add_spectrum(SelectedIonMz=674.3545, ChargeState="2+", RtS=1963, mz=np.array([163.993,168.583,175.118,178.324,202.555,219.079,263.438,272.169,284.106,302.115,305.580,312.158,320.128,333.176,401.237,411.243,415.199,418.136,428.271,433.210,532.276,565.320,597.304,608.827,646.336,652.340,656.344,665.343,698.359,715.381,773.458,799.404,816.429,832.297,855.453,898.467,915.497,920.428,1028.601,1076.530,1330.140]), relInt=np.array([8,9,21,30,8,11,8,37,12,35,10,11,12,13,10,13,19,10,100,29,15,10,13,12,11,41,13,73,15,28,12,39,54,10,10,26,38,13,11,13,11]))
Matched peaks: 175.118 [y1 +R]; 272.169 [y2 +P]; 428.271 [y3 +R]; 715.381 [y6 +TAD]; 816.429 [y7 +T]; 915.497 [y8 +V]; 1028.601 [y9 +L]; 565.320 [y10 2+ +T]; 608.827 [y11 2+ +S]; 219.079 [b2 +MS]; 320.128 [b3 +T]; 433.210 [b4 +L]; 532.276 [b5 +V]; 920.428 [b9]; 1076.530 [b10 +R]; 411.243 [y3-NH3]; 597.304 [y5-NH3]; 698.359 [y6-NH3]; 799.404 [y7-NH3]; 898.467 [y8-NH3]; 302.115 [b3-H2O]; 415.199 [b4-H2O]; 665.343 [precursor-H2O 2+]; 401.237 [int(STLV)]
Proposed peptide: MSTLVTTADRPR
Estimated confidence: confident
PTMs: none; Monoisotopic mass: 1346.6976 Da; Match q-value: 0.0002; Neutral mass: 1346.694 Da; Cleavage: one end was not made by the enzyme; Stretches of unproven order: T7-D9

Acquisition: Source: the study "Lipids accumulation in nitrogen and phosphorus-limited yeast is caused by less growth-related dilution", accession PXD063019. The study's record names Yarrowia lipolytica and Rhodotorula toruloides. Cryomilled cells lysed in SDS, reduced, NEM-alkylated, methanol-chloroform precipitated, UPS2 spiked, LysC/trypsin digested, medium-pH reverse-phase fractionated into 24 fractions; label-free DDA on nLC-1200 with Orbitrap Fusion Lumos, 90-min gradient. The sample: strain: IFO0880; material: cells; method: label-free data-dependent acquisition, Orbitrap Fusion Lumos. Digestion was done with trypsin. The fragments were produced by HCD.